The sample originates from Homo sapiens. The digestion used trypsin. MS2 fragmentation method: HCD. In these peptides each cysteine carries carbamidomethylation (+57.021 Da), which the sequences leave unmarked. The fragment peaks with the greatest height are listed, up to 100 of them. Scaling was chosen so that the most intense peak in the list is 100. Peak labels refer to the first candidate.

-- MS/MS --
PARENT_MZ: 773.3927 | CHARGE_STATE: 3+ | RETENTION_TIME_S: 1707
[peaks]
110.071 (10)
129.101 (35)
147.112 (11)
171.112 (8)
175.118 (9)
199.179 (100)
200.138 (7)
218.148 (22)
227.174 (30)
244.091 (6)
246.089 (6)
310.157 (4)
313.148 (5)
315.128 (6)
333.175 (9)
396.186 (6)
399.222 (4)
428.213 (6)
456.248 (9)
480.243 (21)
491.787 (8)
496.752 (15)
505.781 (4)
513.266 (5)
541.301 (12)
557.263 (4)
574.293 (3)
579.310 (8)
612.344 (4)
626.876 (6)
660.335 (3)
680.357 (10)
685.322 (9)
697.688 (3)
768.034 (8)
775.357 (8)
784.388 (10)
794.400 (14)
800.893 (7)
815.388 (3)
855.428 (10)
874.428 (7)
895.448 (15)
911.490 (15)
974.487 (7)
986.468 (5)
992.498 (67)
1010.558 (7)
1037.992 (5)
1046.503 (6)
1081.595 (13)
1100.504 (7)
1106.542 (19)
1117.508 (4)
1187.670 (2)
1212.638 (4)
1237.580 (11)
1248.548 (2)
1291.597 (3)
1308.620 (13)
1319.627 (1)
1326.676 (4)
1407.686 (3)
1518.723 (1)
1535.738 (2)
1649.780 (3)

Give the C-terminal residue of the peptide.
K, that is, lysine.

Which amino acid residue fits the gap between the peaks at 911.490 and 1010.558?
They sit 99.068 apart, and that matches valine (V) (residue mass 99.068).

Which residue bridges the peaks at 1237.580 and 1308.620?
The gap amounts to 71.040; the matching residue is alanine (A) at residue mass 71.037.

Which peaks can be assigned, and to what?
y1 = 147.112, y2 = 218.148, y3 = 333.175, y4 = 480.243, y5 = 579.310, y6 = 680.357, y7 = 794.400, y8 = 895.448, y9 = 992.498, y9^2+ = 496.752, y10 = 1106.542, y11 = 1237.580, y12 = 1308.620, y13 = 1407.686, y14 = 1535.738, y15 = 1649.780, y20^2+ = 1046.503, b2 = 227.174, b4 = 399.222, b9 = 911.490, b9^2+ = 456.248, b10 = 1010.558, b10^2+ = 505.781, b11 = 1081.595, b12 = 1212.638, b13 = 1326.676, y1-18 = 129.101, y2-18 = 200.138, y9-18 = 974.487, y12-17 = 1291.597, y14-17 = 1518.723, y20-17^2+ = 1037.992, a2 = 199.179, IG internal = 171.112, GDA internal = 244.091, MN internal = 246.089, NPT internal = 313.148, GDAA internal = 315.128, PTNTV internal = 513.266, PTNTVF internal = 660.335

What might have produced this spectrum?
LIGDAAKNQVAMNPTNTVFDAK
Match confidence: 0.99

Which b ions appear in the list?
b2, b4, b9, b10, b11, b12 and b13.

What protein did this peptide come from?
Heat shock cognate 71 kDa protein (HSPA8, P11142), residues 50 to 71.

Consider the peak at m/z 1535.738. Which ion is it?
The signal at m/z 1535.738 corresponds to y14, namely the last 14 residues (QVAMNPTNTVFDAK), charge 1+.